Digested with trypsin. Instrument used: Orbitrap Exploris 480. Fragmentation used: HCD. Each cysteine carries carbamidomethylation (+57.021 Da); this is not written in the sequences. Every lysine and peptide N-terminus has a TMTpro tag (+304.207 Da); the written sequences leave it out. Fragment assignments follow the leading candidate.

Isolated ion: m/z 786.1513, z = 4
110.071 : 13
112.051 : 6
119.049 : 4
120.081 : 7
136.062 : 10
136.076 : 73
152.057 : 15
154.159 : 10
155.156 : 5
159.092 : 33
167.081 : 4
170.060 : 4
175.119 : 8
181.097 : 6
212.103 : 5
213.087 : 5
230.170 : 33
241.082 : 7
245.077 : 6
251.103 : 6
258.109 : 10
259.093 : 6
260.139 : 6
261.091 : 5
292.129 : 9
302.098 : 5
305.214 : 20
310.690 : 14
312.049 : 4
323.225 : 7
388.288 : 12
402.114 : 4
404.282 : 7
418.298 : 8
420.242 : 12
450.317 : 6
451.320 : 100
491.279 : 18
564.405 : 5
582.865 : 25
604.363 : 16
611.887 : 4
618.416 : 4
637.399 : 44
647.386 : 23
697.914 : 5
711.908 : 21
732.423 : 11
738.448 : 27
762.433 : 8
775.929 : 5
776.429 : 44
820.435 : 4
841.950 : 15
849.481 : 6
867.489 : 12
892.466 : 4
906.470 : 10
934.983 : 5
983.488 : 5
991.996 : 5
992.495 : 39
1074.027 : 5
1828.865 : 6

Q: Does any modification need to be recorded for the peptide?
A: No reportable modification.

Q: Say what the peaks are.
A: immonium Y (136.08) | immonium W (159.09) | int EE-H2O (241.08) | int QE (258.11) | int EE (259.09) | int EM (261.09) | int YQ (292.13) | int EGD (302.10) | tag ion (305.21) | y2-NH3^2+ (310.69) | b1 (420.24) | y1 (451.32) | b2 (491.28) | b5^2+ (582.87) | b3 (604.36) | y2 (637.40) | b6^2+ (647.39) | b7^2+ (711.91) | b4 (732.42) | y3 (738.45) | b8^2+ (776.43) | int KEEE (820.44) | b9^2+ (841.95) | y4-H2O (849.48) | y4 (867.49) | b10^2+ (906.47) | b11^2+ (934.98) | b12-H2O^2+ (983.49) | b12^2+ (992.50) | b13^2+ (1074.03)

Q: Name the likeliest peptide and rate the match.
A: DALQKEEEMEGDYQETWK, probability 99%